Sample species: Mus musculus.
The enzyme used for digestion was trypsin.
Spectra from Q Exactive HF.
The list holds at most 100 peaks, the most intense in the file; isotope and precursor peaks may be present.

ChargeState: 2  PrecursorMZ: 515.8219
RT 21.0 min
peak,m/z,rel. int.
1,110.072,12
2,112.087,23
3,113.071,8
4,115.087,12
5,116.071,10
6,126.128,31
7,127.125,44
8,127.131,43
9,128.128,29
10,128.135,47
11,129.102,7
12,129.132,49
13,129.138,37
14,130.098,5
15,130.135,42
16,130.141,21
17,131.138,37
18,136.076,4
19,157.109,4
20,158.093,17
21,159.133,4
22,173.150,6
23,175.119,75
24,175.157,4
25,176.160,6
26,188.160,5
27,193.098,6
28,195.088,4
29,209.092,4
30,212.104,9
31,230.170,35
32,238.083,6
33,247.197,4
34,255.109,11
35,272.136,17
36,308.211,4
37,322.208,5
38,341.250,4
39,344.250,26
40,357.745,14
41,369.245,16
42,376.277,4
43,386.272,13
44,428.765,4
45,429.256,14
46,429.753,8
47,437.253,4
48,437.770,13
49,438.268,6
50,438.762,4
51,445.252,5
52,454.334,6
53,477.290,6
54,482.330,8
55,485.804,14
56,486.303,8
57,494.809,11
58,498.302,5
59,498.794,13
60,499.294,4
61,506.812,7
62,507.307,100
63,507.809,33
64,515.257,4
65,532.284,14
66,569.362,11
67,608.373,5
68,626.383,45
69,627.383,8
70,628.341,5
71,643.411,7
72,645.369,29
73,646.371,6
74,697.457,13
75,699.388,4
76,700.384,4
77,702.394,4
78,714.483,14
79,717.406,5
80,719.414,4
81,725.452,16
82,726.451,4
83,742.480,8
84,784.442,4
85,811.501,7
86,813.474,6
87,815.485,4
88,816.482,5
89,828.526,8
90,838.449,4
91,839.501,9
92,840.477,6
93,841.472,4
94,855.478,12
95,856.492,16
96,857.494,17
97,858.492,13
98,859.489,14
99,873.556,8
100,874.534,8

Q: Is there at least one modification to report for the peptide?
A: Yes, as follows: a TMT 6/10/11-plex tag on the N-terminus.

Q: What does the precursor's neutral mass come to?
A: Computed: 1029.629 Da. Method: (m/z − 1.00728) × 2.

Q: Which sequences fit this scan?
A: [TMT6plex]-RISGVNR
Conf.: very high

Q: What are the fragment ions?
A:
- y1 +R, 175.119
- y4 +GVN, 445.252
- y5 +S, 532.284
- y6 +I, 645.369
- b1 +[TMT6plex]-R, 386.272
- b4 +ISG, 643.411
- b4++, 322.208
- b5 +V, 742.480
- b6++ +N, 428.765
- y1-H2O, 157.109
- y1-NH3, 158.093
- y2-NH3, 272.136
- y6-NH3, 628.341
- b2-NH3, 482.330
- b3-NH3, 569.362
- b4-NH3, 626.383
- b5-NH3, 725.452
- b6-NH3, 839.501
- a5, 714.483
- p-H2O++, 506.812
- p-NH3++, 507.307
- imm R-NH3, 112.087
- tag ion, 230.170
- reporter ion, 126.128
- reporter ion, 127.125
- reporter ion, 127.131
- reporter ion, 128.128
- reporter ion, 128.135
- reporter ion, 129.132
- reporter ion, 129.138
- reporter ion, 130.135
- reporter ion, 130.141
- reporter ion, 131.138
- p-NH3++ iso1, 507.809
- b4-NH3 iso1, 627.383
- y6 iso1, 646.371
- b5-NH3 iso1, 726.451

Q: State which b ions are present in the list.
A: b1, b4, b5 and b6.

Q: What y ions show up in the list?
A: y1, y4, y5 and y6.